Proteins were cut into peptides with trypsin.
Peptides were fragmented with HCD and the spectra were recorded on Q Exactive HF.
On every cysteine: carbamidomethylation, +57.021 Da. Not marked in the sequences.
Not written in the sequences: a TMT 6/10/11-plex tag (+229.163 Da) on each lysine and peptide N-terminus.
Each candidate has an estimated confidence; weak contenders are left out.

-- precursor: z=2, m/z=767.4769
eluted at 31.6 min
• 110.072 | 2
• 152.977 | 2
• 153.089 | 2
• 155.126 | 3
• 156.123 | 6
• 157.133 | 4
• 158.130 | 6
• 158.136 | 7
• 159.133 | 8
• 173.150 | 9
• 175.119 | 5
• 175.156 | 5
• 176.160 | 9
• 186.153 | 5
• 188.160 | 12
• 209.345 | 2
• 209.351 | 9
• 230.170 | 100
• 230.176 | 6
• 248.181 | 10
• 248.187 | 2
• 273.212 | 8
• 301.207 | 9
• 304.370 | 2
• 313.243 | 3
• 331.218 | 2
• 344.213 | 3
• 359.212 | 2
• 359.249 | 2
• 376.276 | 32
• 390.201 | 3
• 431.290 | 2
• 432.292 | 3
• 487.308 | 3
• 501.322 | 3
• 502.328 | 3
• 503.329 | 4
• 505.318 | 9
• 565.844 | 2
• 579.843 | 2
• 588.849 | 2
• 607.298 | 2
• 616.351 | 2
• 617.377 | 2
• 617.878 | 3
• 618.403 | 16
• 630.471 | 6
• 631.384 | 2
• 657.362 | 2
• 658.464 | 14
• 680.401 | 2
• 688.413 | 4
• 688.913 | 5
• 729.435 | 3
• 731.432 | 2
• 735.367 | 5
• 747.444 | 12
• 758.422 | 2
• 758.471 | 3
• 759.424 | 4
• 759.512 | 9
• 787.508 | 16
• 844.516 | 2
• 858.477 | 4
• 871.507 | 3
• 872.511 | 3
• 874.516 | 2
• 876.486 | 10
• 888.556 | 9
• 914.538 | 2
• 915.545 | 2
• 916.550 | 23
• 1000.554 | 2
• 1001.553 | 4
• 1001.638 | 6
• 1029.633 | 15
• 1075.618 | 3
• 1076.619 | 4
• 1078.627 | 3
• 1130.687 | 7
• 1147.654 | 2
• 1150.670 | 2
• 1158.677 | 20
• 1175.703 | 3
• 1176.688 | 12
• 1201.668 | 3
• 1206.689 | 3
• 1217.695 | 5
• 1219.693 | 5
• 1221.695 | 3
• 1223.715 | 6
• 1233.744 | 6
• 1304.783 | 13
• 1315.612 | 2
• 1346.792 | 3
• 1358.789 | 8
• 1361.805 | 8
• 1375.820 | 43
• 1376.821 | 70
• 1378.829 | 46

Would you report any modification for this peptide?
No reportable modification.

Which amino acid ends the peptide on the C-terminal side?
Lysine, written K.

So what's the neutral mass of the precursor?
The calculation (m/z − 1.00728) × 2 returns 1532.939 Da.

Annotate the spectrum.
230.17 (whole tag) | 376.28 (y1) | 916.55 (b4) | 1158.68 (b6) | 787.51 (b3) | 618.40 (y3) | 1029.63 (b5) | 658.46 (b2) | 747.44 (y4) | 876.49 (y5) | 301.21 (b1) | 505.32 (y2) | 759.51 (a3) | 888.56 (a4) | 273.21 (a1) | 1130.69 (a6) | 1001.64 (a5) | 1233.74 (y6) | 630.47 (a2) | 858.48 (y5-H2O) | 758.47 (parent-H2O++) | 487.31 (y2-H2O) | 729.44 (y4-H2O) | 617.88 (y6++ isotope) | 359.25 (y1-NH3) | 579.84 (b6++) | 617.38 (y6++) | 616.35 (internal KEE)

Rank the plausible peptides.
AKEELEK (99%)

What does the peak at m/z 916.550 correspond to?
m/z 916.550, ion b4, the first 4 residues (AKEE), charge 1+.

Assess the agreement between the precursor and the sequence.
We calculate m/z 767.4764, so the error is +0.7 ppm.